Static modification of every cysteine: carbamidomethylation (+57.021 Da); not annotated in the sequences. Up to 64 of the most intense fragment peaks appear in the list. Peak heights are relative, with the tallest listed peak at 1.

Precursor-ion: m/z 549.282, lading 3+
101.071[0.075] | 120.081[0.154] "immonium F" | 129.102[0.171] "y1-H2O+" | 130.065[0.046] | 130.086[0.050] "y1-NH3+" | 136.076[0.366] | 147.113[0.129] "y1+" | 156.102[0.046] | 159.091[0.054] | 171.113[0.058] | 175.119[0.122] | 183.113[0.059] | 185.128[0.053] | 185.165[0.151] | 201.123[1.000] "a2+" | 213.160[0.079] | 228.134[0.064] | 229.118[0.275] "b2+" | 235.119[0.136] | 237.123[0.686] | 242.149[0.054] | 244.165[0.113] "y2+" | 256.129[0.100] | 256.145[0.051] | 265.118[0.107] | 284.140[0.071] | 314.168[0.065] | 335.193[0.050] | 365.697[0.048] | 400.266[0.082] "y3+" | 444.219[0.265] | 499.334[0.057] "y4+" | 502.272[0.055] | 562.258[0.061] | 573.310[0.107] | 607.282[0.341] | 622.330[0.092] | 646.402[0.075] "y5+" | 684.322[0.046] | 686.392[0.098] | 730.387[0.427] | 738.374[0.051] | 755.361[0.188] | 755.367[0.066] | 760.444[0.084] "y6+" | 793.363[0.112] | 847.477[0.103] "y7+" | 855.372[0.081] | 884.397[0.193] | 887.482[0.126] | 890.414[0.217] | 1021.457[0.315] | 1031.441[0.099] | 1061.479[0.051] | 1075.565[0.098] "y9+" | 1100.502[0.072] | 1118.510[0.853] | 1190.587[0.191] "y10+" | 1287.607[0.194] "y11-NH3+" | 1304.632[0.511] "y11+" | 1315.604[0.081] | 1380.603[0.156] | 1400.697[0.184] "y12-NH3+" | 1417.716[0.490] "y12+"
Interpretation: DIINDNNSNFVRPK (99%)
Modifications: none; Monoisotopic mass: 1644.8220 Da

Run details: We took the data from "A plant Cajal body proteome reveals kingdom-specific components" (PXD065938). Derived from Nicotiana benthamiana. Sample details: material: leaf nuclear fractions and isolated Cajal bodies; extract: fluorescence-activated sorted nuclei and particles, crosslink reversed; method: label-free, Orbitrap Exploris 480, top20 HCD; pooled peak list. Proteolysis: trypsin. The software merged each recognised isotope cluster into one peak at charge 1.